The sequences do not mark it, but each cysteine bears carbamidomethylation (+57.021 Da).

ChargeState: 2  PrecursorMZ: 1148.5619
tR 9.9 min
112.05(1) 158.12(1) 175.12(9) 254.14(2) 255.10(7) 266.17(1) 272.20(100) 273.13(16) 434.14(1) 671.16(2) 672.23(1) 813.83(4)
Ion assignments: y1 = 175.12, y2 = 272.20, y17(2+) = 813.83, b1 = 112.05, b6 = 671.16, y1-NH3 = 158.12, y2-H2O = 254.14, y2-NH3 = 255.10, b6 M+1 = 672.23
Call: (pyro)-QQTSSRPPASVGELSSSGLGDPR
Confidence in the match: about even, 60%
Observed mass: 2295.109 Da

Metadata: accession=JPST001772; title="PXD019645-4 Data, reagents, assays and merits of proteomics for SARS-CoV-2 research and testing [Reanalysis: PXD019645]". Proteins were cut into peptides with trypsin. Instrument for these spectra: Orbitrap Fusion Lumos. Low-resolution MS/MS; allow 0.5 m/z on fragment masses.